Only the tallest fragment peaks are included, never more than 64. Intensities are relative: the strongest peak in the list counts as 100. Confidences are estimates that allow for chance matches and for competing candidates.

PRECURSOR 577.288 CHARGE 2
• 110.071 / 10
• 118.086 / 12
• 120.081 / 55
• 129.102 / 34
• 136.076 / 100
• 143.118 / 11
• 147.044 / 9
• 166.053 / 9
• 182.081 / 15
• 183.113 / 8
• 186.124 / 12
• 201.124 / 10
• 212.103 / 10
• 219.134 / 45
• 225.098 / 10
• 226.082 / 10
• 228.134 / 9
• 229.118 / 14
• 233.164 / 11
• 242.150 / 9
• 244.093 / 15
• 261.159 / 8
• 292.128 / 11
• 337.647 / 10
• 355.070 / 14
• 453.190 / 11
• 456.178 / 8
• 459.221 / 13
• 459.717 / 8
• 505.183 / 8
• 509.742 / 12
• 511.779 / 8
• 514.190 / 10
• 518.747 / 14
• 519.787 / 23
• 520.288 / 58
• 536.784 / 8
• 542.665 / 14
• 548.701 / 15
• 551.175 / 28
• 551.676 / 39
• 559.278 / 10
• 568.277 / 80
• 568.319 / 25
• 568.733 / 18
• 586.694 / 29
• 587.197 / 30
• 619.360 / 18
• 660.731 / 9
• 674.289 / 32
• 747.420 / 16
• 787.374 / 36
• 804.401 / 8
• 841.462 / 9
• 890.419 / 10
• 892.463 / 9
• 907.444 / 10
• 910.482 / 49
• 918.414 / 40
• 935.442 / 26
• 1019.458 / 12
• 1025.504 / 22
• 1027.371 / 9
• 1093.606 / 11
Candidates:
* QDYQRLMTV (high)
Calculated mass: 1152.5597 Da; Matched intensity: 49%; Protein: DENN domain-containing protein 5B (DENND5B, Q6ZUT9); Residues: 301-309; Species: Homo sapiens; Order not fixed by the main ion series: R5-L6
Annotated peaks: 118.086 -> y1, 136.076 -> imm. Y, 201.124 -> y2-H2O, 219.134 -> y2, 226.082 -> b2-H2O, 244.093 -> b2, 292.128 -> YQ internal, 337.647 -> b5-NH3 2+, 459.221 -> b7-H2O 2+, 509.742 -> b8-H2O 2+, 518.747 -> b8 2+, 568.277 -> precursor-H2O 2+, 619.360 -> y5, 674.289 -> b5-NH3, 747.420 -> y6, 787.374 -> b6-NH3, 804.401 -> b6, 892.463 -> y7-H2O, 907.444 -> a7, 910.482 -> y7, 918.414 -> b7-NH3, 935.442 -> b7, 1019.458 -> b8-NH3, 1025.504 -> y8

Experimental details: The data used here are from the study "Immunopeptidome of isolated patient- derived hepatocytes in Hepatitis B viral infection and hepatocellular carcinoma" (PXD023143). Taxon: Homo sapiens. Experimental condition: extract: HLA-I bound peptides (immunoprecipitation). Keep in mind that nobody digested this sample with a protease before measuring it. Recorded with HCD fragmentation (instrument: Orbitrap Fusion Lumos).